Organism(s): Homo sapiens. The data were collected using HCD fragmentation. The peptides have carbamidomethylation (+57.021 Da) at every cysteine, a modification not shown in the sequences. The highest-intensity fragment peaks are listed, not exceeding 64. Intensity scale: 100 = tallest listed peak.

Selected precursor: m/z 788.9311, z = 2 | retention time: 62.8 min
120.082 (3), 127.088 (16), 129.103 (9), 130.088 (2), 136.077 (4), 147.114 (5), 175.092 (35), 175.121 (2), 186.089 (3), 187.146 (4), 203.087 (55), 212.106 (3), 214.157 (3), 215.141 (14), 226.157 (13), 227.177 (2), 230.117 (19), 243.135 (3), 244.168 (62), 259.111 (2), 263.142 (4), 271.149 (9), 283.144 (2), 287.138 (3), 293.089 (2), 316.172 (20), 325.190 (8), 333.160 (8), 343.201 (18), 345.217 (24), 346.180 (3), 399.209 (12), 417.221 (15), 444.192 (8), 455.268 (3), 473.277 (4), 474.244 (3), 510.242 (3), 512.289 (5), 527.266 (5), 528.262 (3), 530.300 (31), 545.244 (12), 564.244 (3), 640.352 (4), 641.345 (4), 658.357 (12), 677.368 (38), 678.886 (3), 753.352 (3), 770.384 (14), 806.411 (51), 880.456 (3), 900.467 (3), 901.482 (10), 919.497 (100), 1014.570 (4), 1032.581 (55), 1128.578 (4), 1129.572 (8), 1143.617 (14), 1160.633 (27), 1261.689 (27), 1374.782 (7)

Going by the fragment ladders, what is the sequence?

Since the precursor at m/z 788.9311 has charge 2+, its neutral mass is 1575.848 Da.

In the y series, reading runs from the C-terminus and begins at water plus a proton (19.018):
y1 147.114: +128.096 = K
y2 244.168: +97.054 = P
y3 345.217: +101.049 = T
y4 473.277: +128.060 = Q
y5 530.300: +57.023 = G
y6 677.368: +147.068 = F
y7 806.411: +129.043 = E
y8 919.497: +113.086 = L/I
y9 1032.581: +113.084 = L/I
y10 1160.633: +128.052 = Q
y11 1261.689: +101.056 = T
y12 1374.782: +113.093 = L/I
Spacing between the final y ion and MH+: 202.07 = possibly A + M, or D + S

Reading the b ions from the N-terminus, with a proton (1.007) as the start:
b2 203.087: +202.080 = possibly A + M, or T + T
b3 316.172: +113.085 = L/I
b4 417.221: +101.049 = T

Reading, N- to C-terminus: [gap 202.080]LTQLLEFGQTPK (unresolved stretches are given as masses). L is written for L/I.

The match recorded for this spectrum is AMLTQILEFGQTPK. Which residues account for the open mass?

202.080 Da is AM, whose residues add up to 202.078.
The peptide's calculated mass is 1575.833 Da.

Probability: 99%
What each peak is: 120.082 is imm F | 129.103 is y1-H2O | 130.088 is y1-NH3 | 147.114 is y1 | 175.092 is a2 | 186.089 is internal GQ | 187.146 is internal LT-CO | 203.087 is b2 | 212.106 is internal TQ-H2O | 215.141 is internal LT | 226.157 is y2-H2O | 227.177 is internal IL | 230.117 is internal TQ | 243.135 is internal LE | 244.168 is y2 | 287.138 is internal GQT | 316.172 is b3 | 325.190 is internal LTQ-H2O | 333.160 is internal FGQ | 343.201 is internal LTQ | 345.217 is y3 | 346.180 is internal MLT | 399.209 is b4-H2O | 417.221 is b4 | 455.268 is y4-H2O | 473.277 is y4 | 474.244 is internal MLTQ | 512.289 is y5-H2O | 527.266 is b5-H2O | 530.300 is y5 | 640.352 is b6-H2O | 641.345 is b6-NH3 | 677.368 is y6 | 678.886 is y12-H2O++ | 806.411 is y7 | 901.482 is y8-H2O | 919.497 is y8 | 1014.570 is y9-H2O | 1032.581 is y9 | 1143.617 is y10-NH3 | 1160.633 is y10 | 1261.689 is y11 | 1374.782 is y12